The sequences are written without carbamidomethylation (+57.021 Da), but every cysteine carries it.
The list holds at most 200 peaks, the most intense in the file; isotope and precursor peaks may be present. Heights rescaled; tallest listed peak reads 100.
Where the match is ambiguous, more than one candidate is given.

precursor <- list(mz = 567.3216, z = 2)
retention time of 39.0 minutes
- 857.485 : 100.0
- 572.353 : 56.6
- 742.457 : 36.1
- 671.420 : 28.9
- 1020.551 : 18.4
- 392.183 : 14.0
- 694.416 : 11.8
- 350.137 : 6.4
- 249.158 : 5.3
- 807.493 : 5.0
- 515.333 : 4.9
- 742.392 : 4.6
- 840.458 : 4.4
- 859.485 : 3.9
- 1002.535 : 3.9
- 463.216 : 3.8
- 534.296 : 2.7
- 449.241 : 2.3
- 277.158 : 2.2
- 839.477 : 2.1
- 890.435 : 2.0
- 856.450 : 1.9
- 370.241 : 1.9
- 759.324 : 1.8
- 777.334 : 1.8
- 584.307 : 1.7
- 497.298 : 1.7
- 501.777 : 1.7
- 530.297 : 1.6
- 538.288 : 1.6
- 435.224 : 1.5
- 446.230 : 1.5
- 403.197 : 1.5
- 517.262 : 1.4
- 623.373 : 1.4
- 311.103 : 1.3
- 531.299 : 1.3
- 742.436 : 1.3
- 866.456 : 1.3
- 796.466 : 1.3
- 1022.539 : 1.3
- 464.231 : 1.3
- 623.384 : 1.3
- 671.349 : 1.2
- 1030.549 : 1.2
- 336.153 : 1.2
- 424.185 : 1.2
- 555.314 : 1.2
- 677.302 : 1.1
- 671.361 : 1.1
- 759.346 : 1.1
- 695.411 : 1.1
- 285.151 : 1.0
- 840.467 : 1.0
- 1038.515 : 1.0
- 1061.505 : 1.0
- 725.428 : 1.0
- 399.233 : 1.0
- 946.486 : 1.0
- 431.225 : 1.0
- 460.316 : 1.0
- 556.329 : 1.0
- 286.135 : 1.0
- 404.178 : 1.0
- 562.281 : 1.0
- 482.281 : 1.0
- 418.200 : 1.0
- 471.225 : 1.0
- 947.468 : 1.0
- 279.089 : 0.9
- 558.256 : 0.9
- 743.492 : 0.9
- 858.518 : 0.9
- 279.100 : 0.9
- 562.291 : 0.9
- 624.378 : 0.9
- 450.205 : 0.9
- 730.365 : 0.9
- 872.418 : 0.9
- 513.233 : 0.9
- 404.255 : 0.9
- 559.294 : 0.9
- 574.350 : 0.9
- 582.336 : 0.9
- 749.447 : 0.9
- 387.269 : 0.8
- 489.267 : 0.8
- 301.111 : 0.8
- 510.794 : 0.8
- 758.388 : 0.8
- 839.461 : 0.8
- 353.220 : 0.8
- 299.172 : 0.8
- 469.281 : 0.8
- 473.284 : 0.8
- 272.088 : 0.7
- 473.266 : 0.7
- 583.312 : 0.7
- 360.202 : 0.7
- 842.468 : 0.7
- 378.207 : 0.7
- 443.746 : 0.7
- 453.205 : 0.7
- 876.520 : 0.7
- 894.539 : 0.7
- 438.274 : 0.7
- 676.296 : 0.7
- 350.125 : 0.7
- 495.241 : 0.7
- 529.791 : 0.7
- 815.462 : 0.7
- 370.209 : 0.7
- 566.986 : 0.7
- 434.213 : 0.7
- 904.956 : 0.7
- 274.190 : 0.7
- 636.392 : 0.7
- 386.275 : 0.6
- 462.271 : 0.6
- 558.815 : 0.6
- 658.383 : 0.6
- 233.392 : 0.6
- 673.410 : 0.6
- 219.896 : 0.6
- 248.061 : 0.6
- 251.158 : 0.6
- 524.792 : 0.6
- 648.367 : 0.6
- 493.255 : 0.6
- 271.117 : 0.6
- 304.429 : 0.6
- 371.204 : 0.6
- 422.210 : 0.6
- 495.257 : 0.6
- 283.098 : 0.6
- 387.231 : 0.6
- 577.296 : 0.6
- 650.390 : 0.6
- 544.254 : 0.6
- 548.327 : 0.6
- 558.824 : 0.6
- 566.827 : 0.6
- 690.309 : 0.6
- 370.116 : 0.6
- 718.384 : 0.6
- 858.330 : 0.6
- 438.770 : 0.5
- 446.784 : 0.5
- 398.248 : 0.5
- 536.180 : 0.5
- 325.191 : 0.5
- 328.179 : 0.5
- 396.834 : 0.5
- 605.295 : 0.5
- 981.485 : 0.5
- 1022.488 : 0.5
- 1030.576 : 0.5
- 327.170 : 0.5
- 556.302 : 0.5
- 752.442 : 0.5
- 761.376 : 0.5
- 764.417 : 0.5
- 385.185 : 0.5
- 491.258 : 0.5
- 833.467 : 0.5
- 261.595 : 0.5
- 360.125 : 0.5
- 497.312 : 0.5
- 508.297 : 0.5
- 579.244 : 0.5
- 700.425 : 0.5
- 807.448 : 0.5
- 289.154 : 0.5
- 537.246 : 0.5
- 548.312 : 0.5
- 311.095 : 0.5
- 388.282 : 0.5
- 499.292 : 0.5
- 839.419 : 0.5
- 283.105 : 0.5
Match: YLDAGIPKEK (75%)
Neutral mass: 1132.629 Da
Peak labels:
857.485 y8
671.420 y6
392.183 b3
249.158 a2
840.458 b8-H2O
463.216 b4
277.158 b2
839.477 y8-H2O
435.224 a4
742.436 y7
725.428 y7-NH3
404.255 y3
558.815 precursor-NH3 2+
387.231 y3-NH3

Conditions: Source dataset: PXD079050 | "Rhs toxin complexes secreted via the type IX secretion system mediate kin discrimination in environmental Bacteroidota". organism=Chryseobacterium nematophagum. The sample: material: culture supernatant (secreted proteins); genotype: wild type; time: overnight culture; extract: TCA precipitation. The proteins had been digested by trypsin. Data acquired on timsTOF HT.